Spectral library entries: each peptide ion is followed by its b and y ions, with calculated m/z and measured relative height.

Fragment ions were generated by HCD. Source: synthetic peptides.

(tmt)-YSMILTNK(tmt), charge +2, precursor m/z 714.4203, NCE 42
BEGIN PEAKS
376.2757 (460) [y1]
393.2336 (589) [b1]
480.2656 (829) [b2]
490.3187 (400) [y2]
591.3663 (500) [y3]
611.3060 (999) [b3]
704.4504 (390) [y4]
724.3901 (619) [b4]
817.5345 (120) [y5]
837.4742 (260) [b5]
938.5219 (80) [b6]
948.5750 (50) [y6]
1035.6069 (110) [y7]
1052.5648 (30) [b7]
END PEAKS

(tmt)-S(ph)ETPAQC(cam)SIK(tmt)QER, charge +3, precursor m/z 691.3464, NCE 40
BEGIN PEAKS
175.1190 (999) [y1]
304.1616 (90) [y2]
395.2426 (50) [y4^2]
397.1686 (230) [b1]
432.2201 (120) [y3]
451.7847 (80) [y5^2]
495.3007 (140) [y6^2]
526.2112 (40) [b2]
575.3160 (100) [y7^2]
627.2589 (70) [b3]
639.3453 (160) [y8^2]
674.8639 (170) [y9^2]
723.3903 (759) [y10^2]
773.9141 (190) [y11^2]
789.4780 (140) [y4]
795.3487 (110) [b5]
838.4354 (70) [y12^2]
884.9389 (50) [b11^2]
989.5941 (100) [y6]
1149.6248 (130) [y7]
1277.6833 (50) [y8]
1348.7205 (60) [y9]
1445.7732 (140) [y10]
END PEAKS

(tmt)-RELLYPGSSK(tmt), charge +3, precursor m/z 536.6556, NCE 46
BEGIN PEAKS
193.6393 (160) [b1^2]
258.1606 (779) [b2^2]
314.7026 (420) [b3^2]
352.7107 (80) [y5^2]
371.2447 (210) [b4^2]
376.2757 (380) [y1]
386.2713 (200) [b1]
452.7763 (80) [b5^2]
463.3078 (340) [y2]
501.3027 (20) [b6^2]
515.3139 (230) [b2]
529.8134 (30) [b7^2]
550.3398 (410) [y3]
573.3295 (10) [b8^2]
607.3613 (999) [y4]
628.3979 (360) [b3]
704.4140 (639) [y5]
741.4821 (320) [b4]
867.4774 (30) [y6]
904.5453 (80) [b5]
1058.6196 (10) [b7]
END PEAKS

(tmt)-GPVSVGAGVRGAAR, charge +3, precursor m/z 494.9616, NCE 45
BEGIN PEAKS
159.1002 (30) [y3^2]
175.1190 (999) [y1]
246.1561 (70) [y2]
287.1917 (679) [b1]
317.1932 (40) [y3]
343.7065 (40) [y7^2]
374.2146 (380) [y4]
384.2444 (120) [b2]
407.7357 (40) [y9^2]
457.2700 (80) [y10^2]
483.3128 (629) [b3]
500.7859 (120) [y11^2]
530.3157 (50) [y5]
550.3202 (50) [y12^2]
555.3351 (20) [b10^2]
570.3448 (959) [b4]
598.8466 (160) [y13^2]
686.4056 (40) [y7]
726.4348 (240) [b6]
757.4427 (120) [y8]
814.4642 (130) [y9]
854.4933 (130) [b8]
913.5327 (60) [y10]
1000.5646 (100) [y11]
END PEAKS

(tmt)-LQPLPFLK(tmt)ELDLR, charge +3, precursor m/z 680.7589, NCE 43
BEGIN PEAKS
175.1190 (290) [y1]
288.2030 (999) [y2]
343.2543 (430) [b1]
403.2299 (30) [y3]
471.3128 (669) [b2]
501.8109 (10) [y6^2]
516.3140 (60) [y4]
558.3529 (20) [y7^2]
568.3656 (50) [b3]
645.3566 (30) [y5]
680.4135 (150) [y9^2]
681.4497 (220) [b4]
698.4600 (20) [b8^2]
736.9556 (20) [y10^2]
762.9813 (30) [b9^2]
785.4819 (70) [y11^2]
849.5112 (10) [y12^2]
877.0369 (90) [b11^2]
925.5709 (30) [b6]
933.5789 (20) [b12^2]
1002.6145 (20) [y6]
1038.6549 (10) [b7]
1115.6986 (10) [y7]
1359.8197 (70) [y9]
1569.9565 (20) [y11]
END PEAKS

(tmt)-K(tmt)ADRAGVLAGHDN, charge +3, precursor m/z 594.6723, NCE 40
BEGIN PEAKS
133.0608 (90) [y1]
248.0877 (80) [y2]
385.1466 (80) [y3]
387.2497 (130) [b3^2]
465.3003 (70) [b4^2]
529.3296 (50) [b6^2]
578.8638 (220) [b7^2]
635.4058 (320) [b8^2]
670.9244 (390) [b9^2]
699.4351 (999) [b10^2]
773.4922 (90) [b3]
END PEAKS